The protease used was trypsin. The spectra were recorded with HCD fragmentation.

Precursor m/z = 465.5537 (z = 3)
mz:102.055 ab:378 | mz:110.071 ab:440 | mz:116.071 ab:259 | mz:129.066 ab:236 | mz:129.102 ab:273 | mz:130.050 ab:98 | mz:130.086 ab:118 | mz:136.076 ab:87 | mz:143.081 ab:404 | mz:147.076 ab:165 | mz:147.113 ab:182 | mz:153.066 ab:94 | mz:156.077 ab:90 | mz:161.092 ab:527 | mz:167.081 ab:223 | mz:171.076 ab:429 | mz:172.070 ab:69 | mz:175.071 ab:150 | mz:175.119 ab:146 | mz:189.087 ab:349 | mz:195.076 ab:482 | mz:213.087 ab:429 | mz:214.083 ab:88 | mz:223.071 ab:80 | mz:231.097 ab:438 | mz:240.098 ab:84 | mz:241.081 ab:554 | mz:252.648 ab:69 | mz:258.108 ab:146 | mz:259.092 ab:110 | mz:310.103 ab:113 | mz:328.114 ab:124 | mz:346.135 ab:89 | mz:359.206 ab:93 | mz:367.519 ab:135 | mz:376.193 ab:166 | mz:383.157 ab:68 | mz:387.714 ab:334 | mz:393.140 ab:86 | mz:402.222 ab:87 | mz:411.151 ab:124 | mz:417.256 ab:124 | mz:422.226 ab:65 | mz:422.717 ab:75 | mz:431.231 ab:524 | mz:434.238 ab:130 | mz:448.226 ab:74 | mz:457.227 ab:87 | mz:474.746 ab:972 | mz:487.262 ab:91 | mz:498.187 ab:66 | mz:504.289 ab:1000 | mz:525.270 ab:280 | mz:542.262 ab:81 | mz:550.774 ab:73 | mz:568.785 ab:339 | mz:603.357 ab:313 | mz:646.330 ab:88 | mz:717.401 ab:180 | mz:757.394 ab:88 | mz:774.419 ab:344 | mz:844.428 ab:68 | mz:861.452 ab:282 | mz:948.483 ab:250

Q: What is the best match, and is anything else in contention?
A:
1. EESTSSGNVSNRK (confidence 99%)

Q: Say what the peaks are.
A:
- 102.055: a1
- 129.102: y1-18
- 130.086: y1-17
- 147.076: int SS-28
- 147.113: y1
- 161.092: int ST-28
- 171.076: int ST-18
- 172.070: int GN
- 175.071: int SS
- 189.087: int ST
- 231.097: a2
- 241.081: b2-18
- 252.648: y4^2+
- 259.092: b2
- 328.114: b3-18
- 346.135: int SSGN
- 359.206: y6^2+
- 387.714: y7^2+
- 417.256: y3
- 422.226: y8-18^2+
- 422.717: y8-17^2+
- 431.231: y8^2+
- 474.746: y9^2+
- 487.262: y4-17
- 504.289: y4
- 525.270: y10^2+
- 568.785: y11^2+
- 603.357: y5
- 717.401: y6
- 757.394: y7-17
- 774.419: y7
- 844.428: y8-17
- 861.452: y8
- 948.483: y9

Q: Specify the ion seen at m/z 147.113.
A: The peak at m/z 147.113 is assigned to y1, which represents the last residue (K), charge 1+.